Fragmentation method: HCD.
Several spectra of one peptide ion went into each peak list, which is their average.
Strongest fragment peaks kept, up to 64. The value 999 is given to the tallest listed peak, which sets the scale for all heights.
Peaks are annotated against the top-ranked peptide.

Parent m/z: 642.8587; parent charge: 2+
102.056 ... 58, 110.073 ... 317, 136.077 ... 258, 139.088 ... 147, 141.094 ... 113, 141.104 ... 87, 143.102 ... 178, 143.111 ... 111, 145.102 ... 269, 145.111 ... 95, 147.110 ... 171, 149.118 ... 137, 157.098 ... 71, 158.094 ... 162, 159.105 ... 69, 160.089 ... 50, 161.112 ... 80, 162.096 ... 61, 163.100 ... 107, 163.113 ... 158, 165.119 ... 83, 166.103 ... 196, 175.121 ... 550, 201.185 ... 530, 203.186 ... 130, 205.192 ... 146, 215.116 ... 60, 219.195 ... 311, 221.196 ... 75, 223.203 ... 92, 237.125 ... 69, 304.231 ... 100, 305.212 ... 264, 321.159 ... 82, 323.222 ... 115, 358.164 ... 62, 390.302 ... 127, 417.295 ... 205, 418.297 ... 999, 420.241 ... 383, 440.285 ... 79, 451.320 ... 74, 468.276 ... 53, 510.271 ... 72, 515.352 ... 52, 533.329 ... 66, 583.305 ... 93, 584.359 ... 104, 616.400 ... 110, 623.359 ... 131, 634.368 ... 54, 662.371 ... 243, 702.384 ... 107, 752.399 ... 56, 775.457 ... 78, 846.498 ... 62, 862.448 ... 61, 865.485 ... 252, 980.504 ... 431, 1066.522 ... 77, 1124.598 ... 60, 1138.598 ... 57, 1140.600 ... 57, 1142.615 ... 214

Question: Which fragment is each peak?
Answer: 175.121 y1+ +R, 510.271 y4+ +ATY, 623.359 y5+ +I, 752.399 y6+ +E, 865.485 y7+ +I, 420.241 b1+ +(itraq8)-D, 533.329 b2+ +I, 662.371 b3+ +E, 775.457 b4+ +I, 846.498 b5+ +A, 158.094 y1-NH3+, 321.159 y2-NH3+, 102.056 imm E, 136.077 imm Y, 305.212 tag ion

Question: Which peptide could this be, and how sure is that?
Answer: (itraq8)-DIEIATYR
ID confidence: almost certain, 99%